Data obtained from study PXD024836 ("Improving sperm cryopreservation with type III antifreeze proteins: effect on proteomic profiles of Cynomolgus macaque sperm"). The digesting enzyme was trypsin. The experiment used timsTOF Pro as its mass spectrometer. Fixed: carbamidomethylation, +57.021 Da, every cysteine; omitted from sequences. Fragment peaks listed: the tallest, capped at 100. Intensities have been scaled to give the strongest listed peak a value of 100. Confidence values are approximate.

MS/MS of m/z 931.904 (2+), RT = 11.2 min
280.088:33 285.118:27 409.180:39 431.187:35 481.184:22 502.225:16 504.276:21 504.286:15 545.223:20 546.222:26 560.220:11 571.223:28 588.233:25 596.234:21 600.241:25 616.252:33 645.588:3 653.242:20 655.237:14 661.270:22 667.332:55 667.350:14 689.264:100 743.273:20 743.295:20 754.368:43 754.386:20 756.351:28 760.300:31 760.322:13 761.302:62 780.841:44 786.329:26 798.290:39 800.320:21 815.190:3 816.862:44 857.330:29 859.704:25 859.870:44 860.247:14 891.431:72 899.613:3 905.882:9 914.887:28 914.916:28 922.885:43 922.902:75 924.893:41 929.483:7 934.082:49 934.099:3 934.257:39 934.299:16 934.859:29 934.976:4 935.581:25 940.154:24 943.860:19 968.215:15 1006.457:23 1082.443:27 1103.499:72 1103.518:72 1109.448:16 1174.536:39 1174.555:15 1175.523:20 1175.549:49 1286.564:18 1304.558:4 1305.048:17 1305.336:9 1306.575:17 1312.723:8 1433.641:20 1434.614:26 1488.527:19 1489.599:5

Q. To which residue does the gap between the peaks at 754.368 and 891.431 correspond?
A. A difference of 137.063 is observed; it matches histidine (H), residue mass 137.059.

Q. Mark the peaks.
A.
y4 504.28
y5 667.33
y6 754.37
y7 891.43
y8 1006.46
y9 1103.52
y10 1174.56
y13 2+ 780.84
y15 2+ 859.87
b5 431.19
b6 560.22
b7 689.26
b8 760.32
b11 1109.45
y11-NH3 1286.56
b4-H2O 285.12
b8-NH3 743.30
b11-H2O 2+ 546.22
precursor-H2O 2+ 922.90
int PDHSY 600.24

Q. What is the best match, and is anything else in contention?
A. {"GSSAQEEAPDHSYESLR": "confident"}